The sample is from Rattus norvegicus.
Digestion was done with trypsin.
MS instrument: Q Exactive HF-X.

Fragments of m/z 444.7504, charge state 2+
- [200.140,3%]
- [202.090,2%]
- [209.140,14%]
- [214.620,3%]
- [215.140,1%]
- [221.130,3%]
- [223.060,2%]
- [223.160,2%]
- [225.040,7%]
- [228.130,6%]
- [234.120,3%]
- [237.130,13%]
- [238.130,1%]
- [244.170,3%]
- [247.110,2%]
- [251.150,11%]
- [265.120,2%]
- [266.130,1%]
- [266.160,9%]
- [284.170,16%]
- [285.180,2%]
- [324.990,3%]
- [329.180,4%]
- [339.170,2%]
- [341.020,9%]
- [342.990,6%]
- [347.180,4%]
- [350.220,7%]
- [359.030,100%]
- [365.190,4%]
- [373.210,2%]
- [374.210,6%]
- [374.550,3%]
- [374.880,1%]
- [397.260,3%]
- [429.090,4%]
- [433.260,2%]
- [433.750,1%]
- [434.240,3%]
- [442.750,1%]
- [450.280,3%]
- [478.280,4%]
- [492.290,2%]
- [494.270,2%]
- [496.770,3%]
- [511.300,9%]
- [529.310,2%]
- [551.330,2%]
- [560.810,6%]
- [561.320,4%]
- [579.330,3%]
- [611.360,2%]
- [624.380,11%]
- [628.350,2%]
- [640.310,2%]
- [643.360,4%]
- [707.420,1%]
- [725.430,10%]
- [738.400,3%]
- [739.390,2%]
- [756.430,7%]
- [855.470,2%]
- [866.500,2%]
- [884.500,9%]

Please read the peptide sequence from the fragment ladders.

Neutral mass 887.486 Da (precursor m/z 444.7504, 2+).

Stepping through the y ions from the C-terminus, beginning from water plus a proton (19.018):
y2 284.170: +265.152 = maybe H + K; order not shown
y3 397.260: +113.090 = L/I
y4 511.300: +114.040 = N
y5 624.380: +113.080 = L/I
y6 725.430: +101.050 = T
Beyond the last y ion, up to the whole peptide (MH+): 163.06 = Y

Sequence with mass gaps: YTLNL<gap 265.152>. I and L are not distinguished.

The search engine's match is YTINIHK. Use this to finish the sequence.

HK accounts for the 265.152 gap (calc. 265.154).
The whole peptide comes to 887.487 Da, against 887.486 measured.

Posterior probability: 99%
Explained peaks: y2 at 284.170, y3 at 397.260, y4 at 511.300, y5 at 624.380, y6 at 725.430, b2 at 265.120, y2-H2O at 266.160, y4-NH3 at 494.270, y6-H2O at 707.420, b2-H2O at 247.110